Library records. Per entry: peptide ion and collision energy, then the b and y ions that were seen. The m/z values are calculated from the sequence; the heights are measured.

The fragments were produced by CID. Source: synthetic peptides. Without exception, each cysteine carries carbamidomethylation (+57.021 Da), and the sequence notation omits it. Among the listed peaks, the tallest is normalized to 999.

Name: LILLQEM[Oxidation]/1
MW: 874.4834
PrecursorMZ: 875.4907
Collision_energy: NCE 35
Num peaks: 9
295.096 150 y2
340.259 260 b3
423.154 529 y3
453.344 210 b4
536.238 789 y4
581.402 569 b5
649.323 969 y5
710.445 999 b6
762.407 20 y6

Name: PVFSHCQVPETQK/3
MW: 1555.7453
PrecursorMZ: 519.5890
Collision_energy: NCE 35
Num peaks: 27
197.128 90 b2
284.648 10 b5++
301.661 90 y5++
344.197 20 b3
351.195 20 y6++
364.663 30 b6++
376.219 60 y3
415.224 70 y7++
428.692 290 b7++
478.226 270 b8++
495.240 90 y8++
505.262 30 y4
563.769 100 y9++
568.288 60 b5
591.274 90 b10++
602.314 569 y5
607.285 40 y10++
641.798 10 b11++
680.819 999 y11++
701.383 70 y6
705.827 10 b12++
728.318 30 b6
730.354 200 y12++
829.441 30 y7
856.377 50 b7
955.445 70 b8
989.472 20 y8

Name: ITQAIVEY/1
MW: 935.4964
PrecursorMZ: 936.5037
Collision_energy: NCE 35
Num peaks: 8
343.198 20 b3
414.235 120 b4
523.276 40 y4
527.319 360 b5
594.313 30 y5
626.387 699 b6
722.372 60 y6
755.430 999 b7

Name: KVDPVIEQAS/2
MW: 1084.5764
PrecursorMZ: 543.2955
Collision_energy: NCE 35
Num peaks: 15
177.087 30 y2
228.171 10 b2
270.163 20 b5++
305.146 50 y3
343.198 160 b3
391.226 20 b7++
434.188 300 y4
455.256 90 b8++
490.774 999 b9++
652.403 579 b6
743.393 190 y7
781.445 160 b7
858.420 30 y8
909.504 150 b8
980.541 50 b9

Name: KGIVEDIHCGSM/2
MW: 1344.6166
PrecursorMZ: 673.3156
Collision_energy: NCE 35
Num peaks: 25
237.090 30 y2
299.208 60 b3
398.276 140 b4
410.160 20 y7++
446.748 130 b8++
454.142 350 y4
524.215 30 y9++
527.319 649 b5
555.274 350 b10++
580.757 30 y10++
591.201 440 y5
598.790 999 b11++
609.268 100 y11++
642.346 939 b6
704.285 689 y6
755.430 310 b7
819.312 180 y7
892.489 959 b8
948.355 270 y8
1047.423 210 y9
1052.519 50 b9
1109.541 20 b10
1160.507 60 y10
1196.573 20 b11
1217.529 280 y11

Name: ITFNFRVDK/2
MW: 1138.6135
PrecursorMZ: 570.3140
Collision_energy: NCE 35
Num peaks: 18
215.139 120 b2
262.140 90 y2
361.208 50 y3
389.714 40 y6++
390.214 20 b6++
463.248 999 y7++
476.250 30 b4
497.261 40 b8++
513.772 679 y8++
517.309 100 y4
623.319 50 b5
664.378 200 y5
778.421 360 y6
779.420 310 b6
878.488 130 b7
925.489 679 y7
993.515 320 b8
1026.537 140 y8

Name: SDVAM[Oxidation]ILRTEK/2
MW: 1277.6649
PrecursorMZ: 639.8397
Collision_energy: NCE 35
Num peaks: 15
276.155 38 y2
377.203 192 y3
451.742 154 b8++
453.758 77 y7++
502.266 922 b9++
520.207 269 b5
533.304 538 y4
566.787 807 b10++
596.324 77 y10++
633.291 115 b6
646.388 77 y5
746.375 999 b7
902.476 346 b8
1003.524 269 b9
1132.567 230 b10

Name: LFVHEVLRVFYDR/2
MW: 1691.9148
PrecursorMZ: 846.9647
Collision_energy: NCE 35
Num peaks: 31
261.160 20 b2
360.228 10 b3
428.227 20 y6++
453.209 50 y3
484.769 20 y7++
497.287 90 b4
497.795 30 b8++
534.303 50 y8++
547.329 60 b9++
598.825 60 y9++
600.278 110 y4
620.864 30 b10++
626.330 140 b5
667.354 100 y10++
699.346 170 y5
702.395 70 b11++
716.888 170 y11++
725.398 160 b6
759.909 130 b12++
790.423 170 y12++
838.482 639 b7
855.447 10 y6
968.531 20 y7
994.583 110 b8
1067.600 60 y8
1093.652 70 b9
1196.642 30 y9
1240.720 90 b10
1333.701 10 y10
1403.783 50 b11
1518.810 999 b12

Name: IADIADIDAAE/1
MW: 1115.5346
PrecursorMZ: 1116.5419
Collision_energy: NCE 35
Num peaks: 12
413.239 30 b4
484.277 40 b5
599.304 170 b6
633.273 40 y6
704.310 30 y7
712.388 300 b7
817.394 30 y8
827.415 230 b8
898.452 599 b9
932.421 30 y9
969.489 999 b10
1003.458 10 y10

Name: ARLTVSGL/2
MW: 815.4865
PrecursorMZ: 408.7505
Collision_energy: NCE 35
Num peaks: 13
132.102 210 y1
189.123 400 y2
228.146 200 b2
276.155 619 y3
341.230 50 b3
343.203 140 b7++
375.224 140 y4
442.277 160 b4
476.271 30 y5
541.346 999 b5
589.356 90 y6
628.378 709 b6
685.399 579 b7

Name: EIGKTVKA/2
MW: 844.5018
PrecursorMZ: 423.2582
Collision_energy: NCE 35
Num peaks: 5
214.629 500 b4++
218.150 250 y2
358.737 749 y7++
378.734 999 b7++
603.382 999 y6

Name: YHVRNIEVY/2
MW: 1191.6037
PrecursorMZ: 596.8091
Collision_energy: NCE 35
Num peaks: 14
182.081 20 y1
281.150 40 y2
301.130 60 b2
392.217 20 b6++
400.198 30 b3
456.738 290 b7++
506.272 999 b8++
515.277 40 y8++
556.299 10 b4
783.426 50 b6
793.420 30 y6
892.489 70 y7
912.469 150 b7
1011.537 40 b8

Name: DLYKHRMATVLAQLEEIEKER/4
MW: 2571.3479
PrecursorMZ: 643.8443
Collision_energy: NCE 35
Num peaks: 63
216.632 30 y3++
229.118 50 b2
271.817 20 b6+++
304.162 70 y2
337.695 70 y5++
339.176 30 b8+++
349.189 10 y8+++
392.182 40 b3
402.217 120 y6++
407.222 40 b6++
415.554 30 y10+++
432.257 210 y3
443.576 20 b11+++
453.249 10 y11+++
466.738 50 y7++
467.255 60 b12+++
472.742 30 b7++
486.272 20 y12+++
508.261 70 b8++
509.942 50 b13+++
520.277 30 b4
523.280 100 y8++
543.633 80 y14+++
547.636 20 b14+++
558.785 80 b9++
561.299 430 y4
587.309 470 y9++
590.650 40 b15+++
608.319 280 b10++
622.828 190 y10++
633.665 80 b16+++
657.336 50 b5
664.861 220 b11++
671.359 30 b17+++
674.383 300 y5
679.370 280 y11++
685.034 370 y17+++
700.379 480 b12++
714.373 40 b18+++
727.732 589 y18+++
728.904 110 y12++
764.409 480 b13++
779.428 170 y13++
782.086 999 y19+++
800.086 130 b20+++
803.426 430 y6
813.437 40 b6
814.946 120 y14++
819.781 50 y20+++
820.951 220 b14++
880.467 130 y15++
885.472 310 b15++
932.468 290 y7
944.477 20 b7
949.993 370 b16++
1006.535 50 b17++
1015.514 20 b8
1045.552 120 y8
1071.057 110 b18++
1173.611 30 y9
1215.630 10 b10
1244.648 20 y10
1399.751 10 b12